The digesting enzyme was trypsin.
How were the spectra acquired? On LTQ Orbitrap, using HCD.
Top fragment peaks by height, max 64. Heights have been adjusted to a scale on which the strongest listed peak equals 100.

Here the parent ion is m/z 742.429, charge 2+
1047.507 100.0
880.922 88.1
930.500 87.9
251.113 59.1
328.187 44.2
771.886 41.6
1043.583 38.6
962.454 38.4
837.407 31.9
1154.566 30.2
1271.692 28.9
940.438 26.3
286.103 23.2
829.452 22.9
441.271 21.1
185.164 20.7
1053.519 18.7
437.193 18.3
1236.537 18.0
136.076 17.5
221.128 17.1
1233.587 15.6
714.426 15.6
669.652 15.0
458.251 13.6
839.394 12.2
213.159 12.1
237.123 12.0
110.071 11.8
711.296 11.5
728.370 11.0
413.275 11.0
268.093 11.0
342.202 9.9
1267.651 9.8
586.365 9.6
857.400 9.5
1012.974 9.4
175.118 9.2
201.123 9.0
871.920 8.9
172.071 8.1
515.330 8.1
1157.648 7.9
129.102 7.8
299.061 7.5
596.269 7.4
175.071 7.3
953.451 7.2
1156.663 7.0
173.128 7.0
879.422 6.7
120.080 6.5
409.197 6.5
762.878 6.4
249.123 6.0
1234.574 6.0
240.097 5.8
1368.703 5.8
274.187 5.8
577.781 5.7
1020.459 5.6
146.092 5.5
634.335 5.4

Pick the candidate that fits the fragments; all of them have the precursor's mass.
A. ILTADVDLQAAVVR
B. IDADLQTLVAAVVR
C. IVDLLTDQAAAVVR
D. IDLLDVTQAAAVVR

Best fit: C

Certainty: 0.99
Peak identities: 930.500: y9, 328.187: b3, 1043.583: y10, 1271.692: y12, 829.452: y8, 441.271: b4, 185.164: a2, 714.426: y7, 213.159: b2, 413.275: a4, 342.202: int. DLL, 586.365: y6, 175.118: y1, 515.330: y5, 1156.663: y11, 274.187: y2